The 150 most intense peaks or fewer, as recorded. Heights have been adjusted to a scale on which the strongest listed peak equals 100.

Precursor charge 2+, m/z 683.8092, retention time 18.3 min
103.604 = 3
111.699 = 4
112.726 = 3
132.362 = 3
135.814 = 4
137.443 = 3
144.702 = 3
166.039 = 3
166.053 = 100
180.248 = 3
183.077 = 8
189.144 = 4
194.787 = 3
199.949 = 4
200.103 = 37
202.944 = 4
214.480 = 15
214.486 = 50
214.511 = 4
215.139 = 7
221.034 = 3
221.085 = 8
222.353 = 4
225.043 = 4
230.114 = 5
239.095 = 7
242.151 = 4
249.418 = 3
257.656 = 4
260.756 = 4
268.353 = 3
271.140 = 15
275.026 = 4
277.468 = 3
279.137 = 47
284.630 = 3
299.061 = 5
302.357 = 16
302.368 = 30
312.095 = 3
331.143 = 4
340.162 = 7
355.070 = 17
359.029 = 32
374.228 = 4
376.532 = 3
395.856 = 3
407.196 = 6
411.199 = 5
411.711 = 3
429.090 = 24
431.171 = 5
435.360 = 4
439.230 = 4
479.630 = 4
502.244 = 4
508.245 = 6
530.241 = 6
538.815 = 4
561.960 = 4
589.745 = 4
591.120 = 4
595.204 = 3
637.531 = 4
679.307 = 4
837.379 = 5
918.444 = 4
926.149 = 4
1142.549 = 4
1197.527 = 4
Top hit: AQAC[Carbamidomethyl]VSAGNTGALM[Oxidation], 0.99
Modifications: carbamidomethylation on C4 and oxidation on M14 | Formula: C53H91N17O21S2 | Mass error: +1.6 ppm | Precursor neutral mass: 1365.604 Da
Annotated peaks:
* 166.053 = y1 +M[Oxidation]
* 279.137 = y2 +L
* 407.196 = y4 +GA
* 508.245 = y5 +T
* 679.307 = y7 +GN
* 837.379 = y9 +SA
* 200.103 = b2 +AQ
* 271.140 = b3 +A
* 431.171 = b4 +C[Carbamidomethyl]
* 530.241 = b5 +V
* 215.139 = y2-CH4SO
* 918.444 = y10-H2O
* 183.077 = b2-NH3
* 502.244 = a5
* 230.114 = internal TGA
* 242.151 = internal GAL
* 331.143 = internal AC[Carbamidomethyl]V

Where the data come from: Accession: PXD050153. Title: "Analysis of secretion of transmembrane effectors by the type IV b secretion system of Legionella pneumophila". The sample derives from Legionella pneumophila. The protein sample was treated with trypsin for digestion. Spectra were acquired by HCD fragmentation; the instrument was Q Exactive.